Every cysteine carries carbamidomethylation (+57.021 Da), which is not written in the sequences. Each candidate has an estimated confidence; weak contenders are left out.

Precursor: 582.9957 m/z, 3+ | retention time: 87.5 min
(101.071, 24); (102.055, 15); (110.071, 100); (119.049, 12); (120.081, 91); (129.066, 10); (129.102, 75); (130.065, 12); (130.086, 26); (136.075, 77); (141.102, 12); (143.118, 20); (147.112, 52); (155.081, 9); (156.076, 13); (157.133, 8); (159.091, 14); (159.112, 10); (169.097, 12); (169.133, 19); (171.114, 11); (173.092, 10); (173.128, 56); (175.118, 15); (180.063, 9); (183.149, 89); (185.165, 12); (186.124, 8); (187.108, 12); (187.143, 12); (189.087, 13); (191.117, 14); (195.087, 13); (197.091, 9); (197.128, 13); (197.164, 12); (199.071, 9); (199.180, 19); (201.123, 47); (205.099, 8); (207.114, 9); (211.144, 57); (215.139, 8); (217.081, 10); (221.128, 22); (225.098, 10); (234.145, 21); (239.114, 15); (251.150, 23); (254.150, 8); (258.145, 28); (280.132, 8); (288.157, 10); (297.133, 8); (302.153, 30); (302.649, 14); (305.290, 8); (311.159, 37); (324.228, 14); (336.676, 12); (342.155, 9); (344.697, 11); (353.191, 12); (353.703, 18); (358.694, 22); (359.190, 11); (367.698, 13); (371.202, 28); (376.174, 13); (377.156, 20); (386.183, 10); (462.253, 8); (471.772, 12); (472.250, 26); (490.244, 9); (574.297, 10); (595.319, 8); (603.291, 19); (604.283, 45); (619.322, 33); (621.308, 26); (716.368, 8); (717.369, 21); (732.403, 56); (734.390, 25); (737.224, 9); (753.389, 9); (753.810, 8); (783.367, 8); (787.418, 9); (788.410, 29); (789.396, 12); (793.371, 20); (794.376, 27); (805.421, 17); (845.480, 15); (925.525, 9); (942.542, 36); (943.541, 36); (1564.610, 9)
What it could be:
1) QQHLNLAPLLFTHSK (99%)
Molecular formula: C80H127N23O21; Error: +4.3 ppm; Explained intensity: 60%; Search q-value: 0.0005; Stretches of unproven order: Q1-N5
Marked peaks: 110.071 = imm H | 120.081 = imm F | 183.149 = int(PL-CO) | 129.102 = y1-H2O | 211.144 = int(PL) | 732.403 = y6 | 147.112 = y1 | 604.283 = b5-NH3 | 311.159 = b5^2 | 943.541 = y8+i | 942.542 = y8 | 619.322 = y5 | 302.153 = b5-H2O^2 | 788.410 = b7-NH3 | 371.202 = y3 | 130.086 = y1-NH3 | 472.250 = y4 | 621.308 = b5 | 734.390 = b6 | 101.071 = a1 | 251.150 = int(HL) | 358.694 = b6-H2O^2 | 234.145 = y2 | 717.369 = b6-NH3 | 377.156 = b3-NH3 | 603.291 = b5-H2O | 805.421 = b7 | 845.480 = y7 | 239.114 = b2-H2O | 302.649 = b5-NH3^2 | 324.228 = int(PLL) | 376.174 = b3-H2O | 367.698 = b6^2 | 471.772 = y8^2 | 169.097 = int(AP) | 141.102 = int(AP-CO) | 353.191 = y3-H2O | 359.190 = b6-NH3^2 | 386.183 = int(FTH) | 225.098 = int(HS) | 490.244 = b4-NH3 | 787.418 = b7-H2O

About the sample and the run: enzyme=trypsin. Run on Q Exactive, fragmented with HCD.